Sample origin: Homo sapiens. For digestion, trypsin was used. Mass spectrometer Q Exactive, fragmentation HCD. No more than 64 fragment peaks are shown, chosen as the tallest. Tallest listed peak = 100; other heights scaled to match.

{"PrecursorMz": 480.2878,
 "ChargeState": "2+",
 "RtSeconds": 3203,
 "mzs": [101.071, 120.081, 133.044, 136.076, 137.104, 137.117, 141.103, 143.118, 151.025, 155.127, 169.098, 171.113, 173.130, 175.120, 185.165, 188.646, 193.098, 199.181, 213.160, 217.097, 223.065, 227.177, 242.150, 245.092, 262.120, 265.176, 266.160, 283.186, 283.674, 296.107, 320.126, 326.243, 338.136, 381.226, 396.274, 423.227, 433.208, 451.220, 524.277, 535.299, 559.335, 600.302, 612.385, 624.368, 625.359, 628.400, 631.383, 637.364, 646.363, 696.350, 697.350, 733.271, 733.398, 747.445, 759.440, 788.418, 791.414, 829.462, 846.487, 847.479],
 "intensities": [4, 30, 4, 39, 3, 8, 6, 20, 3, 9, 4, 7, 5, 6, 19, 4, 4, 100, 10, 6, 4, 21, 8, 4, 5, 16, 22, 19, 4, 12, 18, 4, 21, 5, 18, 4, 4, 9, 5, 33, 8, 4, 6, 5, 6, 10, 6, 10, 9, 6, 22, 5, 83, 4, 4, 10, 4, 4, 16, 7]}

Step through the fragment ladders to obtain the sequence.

Precursor (2+) at m/z 480.2878: neutral mass 958.561 Da.

y series, C-terminal residue first, counted from water plus a proton (19.018):
y1 155.127: +136.109 = K(+8.01)
y2 283.186: +128.059 = Q
y3 396.274: +113.088 = L/I
y4 559.335: +163.061 = Y
y5 646.363: +87.028 = S
y6 733.398: +87.035 = S
y7 846.487: +113.089 = L/I
Intact peptide (MH+) less the final y ion: 113.08 = L/I

Match: LLSSYLQK[+8.0142], calculated mass 958.558 Da. Caveat: nothing in these steps tells L from I.

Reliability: very strong, 99%
Interpreted peaks: Imm-Q = 101.071, Imm-Y = 136.076, y1-H2O = 137.117, y1 = 155.127, a2 = 199.181, b2 = 227.177, int LQ = 242.150, y2-H2O = 265.176, y2-NH3 = 266.160, y2 = 283.186, int SSY-H2O = 320.126, int SSY = 338.136, y3 = 396.274, int LSSY = 451.220, y4 = 559.335, y5 = 646.363, y6 = 733.398, b7-NH3 = 788.418, y7-NH3 = 829.462, y7 = 846.487